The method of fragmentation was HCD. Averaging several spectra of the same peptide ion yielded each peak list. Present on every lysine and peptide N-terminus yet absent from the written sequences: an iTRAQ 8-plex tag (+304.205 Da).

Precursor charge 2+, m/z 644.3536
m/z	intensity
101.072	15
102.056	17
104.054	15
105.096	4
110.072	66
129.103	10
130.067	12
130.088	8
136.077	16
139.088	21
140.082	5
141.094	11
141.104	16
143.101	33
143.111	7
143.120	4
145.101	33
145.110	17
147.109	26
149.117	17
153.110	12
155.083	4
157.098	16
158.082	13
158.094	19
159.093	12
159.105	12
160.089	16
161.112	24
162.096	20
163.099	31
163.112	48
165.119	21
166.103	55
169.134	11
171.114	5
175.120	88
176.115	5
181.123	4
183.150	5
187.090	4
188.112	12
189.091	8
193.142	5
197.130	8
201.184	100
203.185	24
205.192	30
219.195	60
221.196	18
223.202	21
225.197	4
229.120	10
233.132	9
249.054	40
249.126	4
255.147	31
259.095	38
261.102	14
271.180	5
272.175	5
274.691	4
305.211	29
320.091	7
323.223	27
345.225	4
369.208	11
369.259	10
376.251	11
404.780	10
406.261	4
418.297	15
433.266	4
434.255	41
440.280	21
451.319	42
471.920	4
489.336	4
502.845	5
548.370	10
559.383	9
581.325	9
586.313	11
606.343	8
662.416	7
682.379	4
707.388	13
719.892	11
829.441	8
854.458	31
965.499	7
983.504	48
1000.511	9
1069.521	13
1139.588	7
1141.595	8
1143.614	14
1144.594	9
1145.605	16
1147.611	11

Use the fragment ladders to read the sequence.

The 2+ precursor ion, m/z 644.3536, has neutral mass 1286.693 Da.

y-ion series, C-terminus onward, starting at 19.018 (water plus a proton):
y1 175.120: +156.102 = R
y3 345.225: +170.105 = maybe A + V, or G + L/I; order not shown
y5 606.343: +261.118 = maybe F + N; order not shown
y6 707.388: +101.045 = T
y7 854.458: +147.070 = F
Final y -> MH+: 433.24 = E with the terminal +304.21

b ions, from the N-terminus, starting at a proton (1.007):
b1 434.255: +433.248 = E with the terminal +304.21
b2 581.325: +147.070 = F
b3 682.379: +101.054 = T
b4 829.441: +147.062 = F
b6 1000.511: +171.070 = maybe G + N; order not shown
From: last b ion; to: whole peptide (MH+ - H2O); difference: 269.18 = maybe L/I + R; order not shown

Given the precursor mass, the b ion at 829.441 and the y ion at 345.225 break bonds that are 114.04 apart: N
Given the precursor mass, the b ion at 1000.511 and the y ion at 345.225 break bonds that are 57.03 apart: G
Given the precursor mass, the b ion at 1000.511 and the y ion at 175.120 break bonds that are 113.08 apart: L/I

Peptide: EFTFNGIR | calculated mass: 1286.693 Da. Telling L from I takes more than these masses.

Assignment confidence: high
Fragment matches: 102.056 -> imm. E; 158.094 -> y1-NH3+; 175.120 -> y1+; 271.180 -> y2-NH3+; 305.211 -> cleaved tag; 345.225 -> y3+; 406.261 -> a1+; 434.255 -> b1+; 581.325 -> b2+; 606.343 -> y5+; 682.379 -> b3+; 707.388 -> y6+; 829.441 -> b4+; 854.458 -> y7+; 983.504 -> b6-NH3+; 1000.511 -> b6+